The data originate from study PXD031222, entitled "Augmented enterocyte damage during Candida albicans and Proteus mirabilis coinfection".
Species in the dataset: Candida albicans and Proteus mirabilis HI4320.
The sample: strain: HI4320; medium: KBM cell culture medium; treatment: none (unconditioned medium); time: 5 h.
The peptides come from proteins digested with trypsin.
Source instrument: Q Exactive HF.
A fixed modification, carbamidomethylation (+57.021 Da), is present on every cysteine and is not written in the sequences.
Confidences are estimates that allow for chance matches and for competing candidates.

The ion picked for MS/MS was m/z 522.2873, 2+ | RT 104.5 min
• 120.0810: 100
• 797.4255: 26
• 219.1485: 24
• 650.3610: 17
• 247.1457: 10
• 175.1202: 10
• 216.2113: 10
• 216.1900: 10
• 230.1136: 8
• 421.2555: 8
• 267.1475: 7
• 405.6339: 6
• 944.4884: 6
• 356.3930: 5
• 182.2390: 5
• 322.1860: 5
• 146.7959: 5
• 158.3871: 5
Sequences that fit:
  VFFTQVFR [0.99]
PTMs: none
Molecular formula: C52H74N12O11
Precursor error: +0.0 ppm
Backbone bonds with an ion: 6 of 7
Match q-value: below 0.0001
Source protein: Probable protein kinase UbiB (ubiB, B4EWD1)
Position in protein: 272-279
Protein's organism: Proteus mirabilis
Measured neutral mass: 1042.560 Da
Matched peaks: y1 = 175.12 | y2 = 322.19 | y3 = 421.26 | y5 = 650.36 | y6 = 797.43 | y7 = 944.49 | b2 = 247.15 | a2 = 219.15 | internal-TQ = 230.11 | imm F = 120.08